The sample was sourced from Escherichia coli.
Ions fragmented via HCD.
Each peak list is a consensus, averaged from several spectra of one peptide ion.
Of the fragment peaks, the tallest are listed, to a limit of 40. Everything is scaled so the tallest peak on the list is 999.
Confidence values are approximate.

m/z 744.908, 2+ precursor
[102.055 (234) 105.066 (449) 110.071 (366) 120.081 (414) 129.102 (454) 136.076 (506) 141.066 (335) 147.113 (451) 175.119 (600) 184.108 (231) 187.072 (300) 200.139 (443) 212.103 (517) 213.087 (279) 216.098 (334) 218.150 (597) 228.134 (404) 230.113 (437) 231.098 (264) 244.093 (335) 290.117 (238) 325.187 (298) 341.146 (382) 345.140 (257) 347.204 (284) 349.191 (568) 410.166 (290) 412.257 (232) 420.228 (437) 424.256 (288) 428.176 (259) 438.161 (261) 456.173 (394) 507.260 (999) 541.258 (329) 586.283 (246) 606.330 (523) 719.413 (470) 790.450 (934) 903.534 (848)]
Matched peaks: 147.11 -> y1 +K, 218.15 -> y2 +A, 349.19 -> y3 +M, 420.23 -> y4 +A, 507.26 -> y5 +S, 606.33 -> y6 +V, 719.41 -> y7 +L, 790.45 -> y8 +A, 903.53 -> y9 +L, 230.11 -> b3 +AGT, 586.28 -> b6 +ENL, 129.10 -> y1-H2O, 200.14 -> y2-H2O, 212.10 -> b3-H2O, 341.15 -> b4-H2O, 456.17 -> b5-NH3, 213.09 -> int(TE-H2O), 216.10 -> int(EN-CO), 228.13 -> int(NL), 231.10 -> int(TE), 244.09 -> int(EN), 290.12 -> int(SAM), 345.14 -> int(TEN), 412.26 -> int(NLLA), 102.06 -> imm. E
Suggested sequence: AGTENLLALVSAMAK [99%]
Chemical formula: C64H113N17O21S | Calculated mass: 1487.8018 Da | Matched intensity: 68% | Bonds covered: 10 of 14 | Stretches of unproven order: A1-T3, E4-L6